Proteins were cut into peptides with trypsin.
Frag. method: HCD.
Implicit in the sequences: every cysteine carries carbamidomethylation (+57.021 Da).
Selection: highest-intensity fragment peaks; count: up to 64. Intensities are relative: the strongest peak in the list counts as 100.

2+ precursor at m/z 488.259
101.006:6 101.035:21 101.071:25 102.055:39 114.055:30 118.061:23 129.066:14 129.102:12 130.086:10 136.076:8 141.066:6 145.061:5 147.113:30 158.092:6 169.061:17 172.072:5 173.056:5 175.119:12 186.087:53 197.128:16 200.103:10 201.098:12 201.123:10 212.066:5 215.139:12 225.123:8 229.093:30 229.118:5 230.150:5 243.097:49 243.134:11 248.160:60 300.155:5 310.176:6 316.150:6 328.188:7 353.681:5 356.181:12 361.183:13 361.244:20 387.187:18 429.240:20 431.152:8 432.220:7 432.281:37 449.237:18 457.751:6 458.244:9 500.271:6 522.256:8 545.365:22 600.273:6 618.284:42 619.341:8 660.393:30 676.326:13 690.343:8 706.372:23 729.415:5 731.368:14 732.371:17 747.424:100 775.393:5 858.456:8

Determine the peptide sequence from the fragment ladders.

Since the precursor at m/z 488.259 has charge 2+, its neutral mass is 974.503 Da.

The y ladder begins at 19.018 (water plus a proton) and is read from the C-terminus:
y1 147.113: +128.095 = K
y2 248.160: +101.047 = T
y3 361.244: +113.084 = L/I
y4 432.281: +71.037 = A
y5 545.365: +113.084 = L/I
y6 660.393: +115.028 = D
y7 747.424: +87.031 = S
Last y ion to MH+: 228.09 = tentatively M + P, or N + N, order unknown

b ions: N-terminus first, starting mass one proton (1.007):
b1 101.035: +100.028 = G with the terminal +43.01
b2 229.093: +128.058 = Q
b4 431.152: +202.059 = tentatively A + M, or D + S, order unknown

Match: [+43.0058]-GQSDIAITK, calculated mass 974.503 Da. Note that the steps do not separate L from I.

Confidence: 99%
Ions assigned: {"147.11": "y1", "248.16": "y2", "361.24": "y3", "432.28": "y4", "545.37": "y5", "660.39": "y6", "747.42": "y7", "101.04": "b1", "229.09": "b2", "431.15": "b4", "129.10": "y1-18", "130.09": "y1-17", "230.15": "y2-18", "729.42": "y7-18", "858.46": "y8-17", "429.24": "y8-18^2", "212.07": "b2-17", "201.10": "a2", "300.16": "internal DIA", "316.15": "internal SDI", "387.19": "internal SDIA", "101.07": "immonium Q"}